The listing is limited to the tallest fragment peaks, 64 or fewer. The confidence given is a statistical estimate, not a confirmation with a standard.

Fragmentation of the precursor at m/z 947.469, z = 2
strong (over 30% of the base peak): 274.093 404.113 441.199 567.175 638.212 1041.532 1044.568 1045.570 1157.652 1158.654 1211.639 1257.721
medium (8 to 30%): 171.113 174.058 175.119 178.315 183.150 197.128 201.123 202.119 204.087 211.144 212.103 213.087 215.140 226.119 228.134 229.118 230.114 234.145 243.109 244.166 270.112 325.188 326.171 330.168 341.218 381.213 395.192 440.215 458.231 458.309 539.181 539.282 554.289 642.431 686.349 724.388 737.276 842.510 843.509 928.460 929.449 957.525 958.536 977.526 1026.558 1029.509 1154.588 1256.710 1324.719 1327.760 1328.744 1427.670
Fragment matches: 175.12 [y1], 458.31 [y4], 642.43 [y6], 842.51 [y8], 957.53 [y9], 1044.57 [y10], 1157.65 [y11], 1256.71 [y12], 1327.76 [y13], 174.06 [b1], 404.11 [b3], 567.18 [b4], 638.21 [b5], 737.28 [b6], 1026.56 [y10-H2O], 539.18 [a4], 1045.57 [y10+i]
Assignment: [+42.0106]-MDDYAVLSDAELAAVLR, very strong
PTMs: acetylation on the N-terminus
Theoretical neutral mass: 1892.9190 Da
Matched intensity: 37%
Bond coverage: 11 of 16
From protein: Emerin (EMD, A0A6J2EE89)
Protein positions: 1-17
Observed mass: 1892.923 Da
Order not shown by the fragments: A10-E11, L12-A13, A14-L16
Apparently also in the isolation window: QTLDLLGLINQFSAFSK, charge 2, m/z 948.02; its peaks: 230.11 [b2], 234.15 [y2], 381.21 [y3], 539.28 [y5], 686.35 [y6], 1041.53 [y9], 1211.64 [y11], 1324.72 [y12]

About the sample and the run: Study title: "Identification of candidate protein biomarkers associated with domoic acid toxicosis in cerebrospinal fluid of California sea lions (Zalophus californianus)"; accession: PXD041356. Derived from Zalophus californianus. Proteomics of cerebrospinal fluid from stranded California sea lions to find candidate biomarkers of domoic acid toxicosis. Animals were grouped as acute toxicosis (n=8), chronic toxicosis (n=19) or no toxicosis (n=13), with 40 post-mortem CSF samples analysed label-free. Sample conditions: material: cerebrospinal fluid; setting: stranded animals in rehabilitation, collected post-mortem. Peptides were produced with trypsin as the protease. What were the spectra measured on? Orbitrap Fusion Lumos.